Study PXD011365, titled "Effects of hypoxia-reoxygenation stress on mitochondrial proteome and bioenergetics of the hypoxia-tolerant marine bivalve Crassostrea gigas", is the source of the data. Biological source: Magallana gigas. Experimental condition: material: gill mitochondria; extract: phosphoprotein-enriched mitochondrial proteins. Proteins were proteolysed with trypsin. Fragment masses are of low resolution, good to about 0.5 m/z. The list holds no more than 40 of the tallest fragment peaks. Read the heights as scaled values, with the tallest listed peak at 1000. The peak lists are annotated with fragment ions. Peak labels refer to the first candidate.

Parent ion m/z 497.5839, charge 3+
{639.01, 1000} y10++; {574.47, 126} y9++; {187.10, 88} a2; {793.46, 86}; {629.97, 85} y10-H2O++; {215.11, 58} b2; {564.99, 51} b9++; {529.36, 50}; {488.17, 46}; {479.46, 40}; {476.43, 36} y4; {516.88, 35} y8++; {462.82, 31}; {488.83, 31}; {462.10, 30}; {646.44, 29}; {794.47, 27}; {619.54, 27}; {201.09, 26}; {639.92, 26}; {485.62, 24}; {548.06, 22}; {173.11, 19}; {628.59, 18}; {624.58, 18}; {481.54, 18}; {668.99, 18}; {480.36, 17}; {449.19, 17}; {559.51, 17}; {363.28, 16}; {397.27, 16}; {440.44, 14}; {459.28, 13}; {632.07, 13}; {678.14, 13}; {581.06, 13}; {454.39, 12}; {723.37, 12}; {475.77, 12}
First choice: DVEDEKLWISEK (90%)
Formula: C66H103N15O24 | Monoisotopic mass: 1489.7300 Da | Share of listed intensity explained: 66% | Backbone bonds with an ion: 5 of 11 | Observed mass: 1489.730 Da | Order taken from the database: D1-V2, E5-W8, S10-K12